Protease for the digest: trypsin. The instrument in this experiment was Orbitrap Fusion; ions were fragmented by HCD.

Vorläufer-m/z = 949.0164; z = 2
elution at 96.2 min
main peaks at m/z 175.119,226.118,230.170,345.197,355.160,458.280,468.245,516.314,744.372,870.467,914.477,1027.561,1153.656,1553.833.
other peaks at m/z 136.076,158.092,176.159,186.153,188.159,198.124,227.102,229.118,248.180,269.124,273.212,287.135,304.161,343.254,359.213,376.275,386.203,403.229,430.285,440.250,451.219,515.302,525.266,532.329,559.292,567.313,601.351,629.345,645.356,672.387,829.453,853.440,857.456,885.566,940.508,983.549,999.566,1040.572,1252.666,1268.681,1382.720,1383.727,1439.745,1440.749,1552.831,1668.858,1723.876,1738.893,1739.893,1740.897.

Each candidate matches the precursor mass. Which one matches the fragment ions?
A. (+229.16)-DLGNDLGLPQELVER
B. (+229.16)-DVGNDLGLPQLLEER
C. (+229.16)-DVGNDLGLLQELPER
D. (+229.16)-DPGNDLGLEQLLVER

Answer: A ((+229.16)-DLGNDLGLPQELVER). Matched fragment ions of the b and y series: 22 for A, 4 for B, 5 for C and 7 for D.

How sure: 99%
Identified fragments:
345.197 → b1
744.372 → b5
230.170 → intact tag
914.477 → b7
175.119 → y1
1153.656 → y10
1027.561 → b8
870.467 → y7
355.160 → internal-PQE
226.118 → internal-PQ
1553.833 → y14 isotope
468.245 → internal-LPQE
516.314 → y4
458.280 → b2
1040.572 → y9
857.456 → b6
999.566 → a8
1552.831 → y14
430.285 → a2
1440.749 → y13 isotope
515.302 → b3
1439.745 → y13
629.345 → b4
940.508 → parent-NH3++
567.313 → internal-PQELV
304.161 → y2
853.440 → y7-NH3
983.549 → y8
1383.727 → y12 isotope
287.135 → y2-NH3
601.351 → a4
403.229 → y3
1268.681 → y11
1382.720 → y12
645.356 → y5
1252.666 → b10
386.203 → y3-NH3
198.124 → internal-PQ-CO
158.092 → y1-NH3
229.118 → internal-DL